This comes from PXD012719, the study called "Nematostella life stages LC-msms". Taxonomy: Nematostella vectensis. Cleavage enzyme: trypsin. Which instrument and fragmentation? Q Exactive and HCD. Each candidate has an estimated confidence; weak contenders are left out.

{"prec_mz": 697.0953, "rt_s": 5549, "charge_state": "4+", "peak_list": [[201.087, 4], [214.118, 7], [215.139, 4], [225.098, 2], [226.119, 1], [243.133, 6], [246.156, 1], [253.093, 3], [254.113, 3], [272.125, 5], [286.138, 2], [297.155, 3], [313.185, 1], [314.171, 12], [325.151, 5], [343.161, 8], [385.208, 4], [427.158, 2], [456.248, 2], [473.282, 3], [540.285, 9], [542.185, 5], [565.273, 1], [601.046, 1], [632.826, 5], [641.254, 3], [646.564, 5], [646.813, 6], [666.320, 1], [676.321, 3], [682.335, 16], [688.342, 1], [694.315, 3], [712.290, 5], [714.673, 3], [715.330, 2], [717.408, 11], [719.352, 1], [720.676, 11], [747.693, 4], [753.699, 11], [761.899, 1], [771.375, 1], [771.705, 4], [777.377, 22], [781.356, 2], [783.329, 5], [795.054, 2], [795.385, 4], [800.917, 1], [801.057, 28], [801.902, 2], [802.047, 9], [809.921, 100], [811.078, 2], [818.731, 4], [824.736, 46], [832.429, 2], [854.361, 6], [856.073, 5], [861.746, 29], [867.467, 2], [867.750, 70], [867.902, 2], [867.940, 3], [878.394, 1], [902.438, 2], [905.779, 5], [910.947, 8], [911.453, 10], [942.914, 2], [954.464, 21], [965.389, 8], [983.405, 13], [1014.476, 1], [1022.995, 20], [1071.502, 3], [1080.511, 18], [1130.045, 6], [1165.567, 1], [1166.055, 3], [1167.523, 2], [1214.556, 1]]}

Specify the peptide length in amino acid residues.
The peptide is 25 residues long.

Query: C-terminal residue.
R = arginine.

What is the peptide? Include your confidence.
  ALEAAAVDHSSDPEKFREDLMNIAR (confidence 0.99)

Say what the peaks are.
  201.09 int. EA
  214.12 int. AAA
  215.14 int. LE-CO
  225.10 int. HS
  243.13 int. LE
  246.16 y2
  253.09 int. DH
  254.11 int. EAA-H2O
  272.13 int. EAA
  286.14 int. AVD
  313.19 int. AAAV
  314.17 b3
  343.16 int. EAAA
  385.21 b4
  427.16 int. DHSS
  456.25 b5
  473.28 y4
  540.29 y13³⁺
  632.83 y10²⁺
  682.34 y17³⁺
  717.41 y6
  720.68 y18³⁺
  753.70 y19³⁺
  771.71 b21³⁺
  777.38 y20³⁺
  800.92 y13-H2O²⁺
  801.06 y21³⁺
  809.92 y13²⁺
  824.74 y22³⁺
  832.43 y7
  867.75 y23³⁺
  902.44 y15-NH3²⁺
  910.95 y15²⁺
  911.45 y15²⁺ iso1
  954.46 y16²⁺
  1014.48 y17-NH3²⁺
  1023.00 y17²⁺
  1071.50 y18-H2O²⁺
  1080.51 y18²⁺
  1130.05 y19²⁺
  1165.57 y20²⁺
  1167.52 b12